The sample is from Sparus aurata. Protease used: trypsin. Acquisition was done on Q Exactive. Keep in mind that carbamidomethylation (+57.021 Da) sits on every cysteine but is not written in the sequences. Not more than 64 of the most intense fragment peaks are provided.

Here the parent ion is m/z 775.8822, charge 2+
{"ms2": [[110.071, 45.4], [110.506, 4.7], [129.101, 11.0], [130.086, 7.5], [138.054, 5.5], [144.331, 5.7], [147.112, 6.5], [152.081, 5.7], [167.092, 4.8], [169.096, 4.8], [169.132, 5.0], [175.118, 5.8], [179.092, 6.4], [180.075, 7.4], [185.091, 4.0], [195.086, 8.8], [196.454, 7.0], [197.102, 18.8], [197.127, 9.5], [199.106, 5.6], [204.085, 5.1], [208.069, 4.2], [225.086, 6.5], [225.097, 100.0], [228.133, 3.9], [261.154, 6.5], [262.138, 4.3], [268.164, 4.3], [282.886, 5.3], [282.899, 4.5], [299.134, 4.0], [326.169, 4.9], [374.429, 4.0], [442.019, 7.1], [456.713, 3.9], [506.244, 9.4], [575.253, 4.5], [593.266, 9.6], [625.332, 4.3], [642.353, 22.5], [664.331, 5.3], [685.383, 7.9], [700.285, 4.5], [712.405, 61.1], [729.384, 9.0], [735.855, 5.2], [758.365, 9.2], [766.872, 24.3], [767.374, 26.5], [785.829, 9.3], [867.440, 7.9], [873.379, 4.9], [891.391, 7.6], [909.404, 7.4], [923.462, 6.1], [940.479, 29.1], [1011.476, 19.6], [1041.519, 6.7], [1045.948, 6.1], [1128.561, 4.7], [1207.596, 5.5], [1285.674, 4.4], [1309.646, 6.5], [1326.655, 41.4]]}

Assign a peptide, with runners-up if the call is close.
HSPTSTPNSPGLNNK
Est. probability: 0.99

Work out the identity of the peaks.
147.11 [y1 +K]; 261.15 [y2 +N]; 642.35 [y6]; 729.38 [y7 +S]; 940.48 [y9 +PN]; 1041.52 [y10 +T]; 1128.56 [y11 +S]; 1326.66 [y13 +PT]; 225.10 [b2 +HS]; 909.40 [b9]; 129.10 [y1-H2O]; 130.09 [y1-NH3]; 625.33 [y6-NH3]; 593.27 [b6-H2O]; 891.39 [b9-H2O]; 197.10 [a2]; 766.87 [precursor-H2O++]; 185.09 [int(SP)]; 199.11 [int(PT)]; 228.13 [int(LN)]; 268.16 [int(PGL)]; 299.13 [int(PNS)]; 110.07 [immonium H]; 767.37 [precursor-H2O++ isotope]

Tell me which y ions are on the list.
y1, y2, y6, y7, y9, y10, y11 and y13.

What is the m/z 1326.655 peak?
The ion at m/z 1326.655 is y13, corresponding to the last 13 residues (PTSTPNSPGLNNK), charge 1+.

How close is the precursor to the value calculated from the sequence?
theoretical_mz=775.8815; error=+0.9 ppm.

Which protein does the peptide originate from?
Doublecortin domain-containing protein (dcx, A0A671YP67), residues 390 to 404.